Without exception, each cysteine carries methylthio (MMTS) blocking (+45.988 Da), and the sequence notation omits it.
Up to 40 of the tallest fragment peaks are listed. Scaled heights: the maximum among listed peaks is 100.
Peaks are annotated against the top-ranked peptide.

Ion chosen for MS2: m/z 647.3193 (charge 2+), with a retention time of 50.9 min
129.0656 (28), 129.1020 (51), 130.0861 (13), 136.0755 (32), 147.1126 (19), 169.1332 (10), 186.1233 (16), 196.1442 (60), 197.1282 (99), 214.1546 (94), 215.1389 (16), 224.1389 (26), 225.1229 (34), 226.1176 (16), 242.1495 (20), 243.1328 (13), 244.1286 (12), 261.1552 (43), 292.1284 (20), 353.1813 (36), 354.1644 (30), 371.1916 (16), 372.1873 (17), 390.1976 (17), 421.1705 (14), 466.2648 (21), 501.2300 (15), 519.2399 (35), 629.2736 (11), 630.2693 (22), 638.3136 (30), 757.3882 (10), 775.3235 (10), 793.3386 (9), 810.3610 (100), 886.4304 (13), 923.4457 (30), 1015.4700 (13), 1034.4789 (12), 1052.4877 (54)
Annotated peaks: y1 +K 147.1126; y2 +N 261.1552; y3 +E 390.1976; y4 +E 519.2399; y6 +YQ 810.3610; y7 +I 923.4457; y8 +E 1052.4877; b2 +QI 242.1495; b3 +E 371.1916; y1-H2O 129.1020; y1-NH3 130.0861; y2-NH3 244.1286; y3-H2O 372.1873; y4-H2O 501.2300; y5-NH3 630.2693; y6-NH3 793.3386; y8-H2O 1034.4789; b2-H2O 224.1389; b2-NH3 225.1229; b3-H2O 353.1813; b3-NH3 354.1644; b4-H2O 466.2648; b6-H2O 757.3882; b7-H2O 886.4304; b8-H2O 1015.4700; a2 214.1546; p-H2O^2+ 638.3136; int. IE-CO 215.1389; int. IE 243.1328; int. YQ 292.1284; int. YQE 421.1705; immonium Y 136.0755
Interpretation: QIEIYQEENK - 99%
Chemical formula: C56H88N14O21
Monoisotopic mass: 1292.6248 Da
Matched intensity: 78%
Backbone bonds with an ion: 7 of 9
Neutral mass: 1292.624 Da
Order not fixed by the main ion series: Q1-I2, Y5-Q6

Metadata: Sample organism: Marchantia polymorpha. Enzyme: trypsin. Instrument: Orbitrap Exploris 480 (fragmentation by HCD).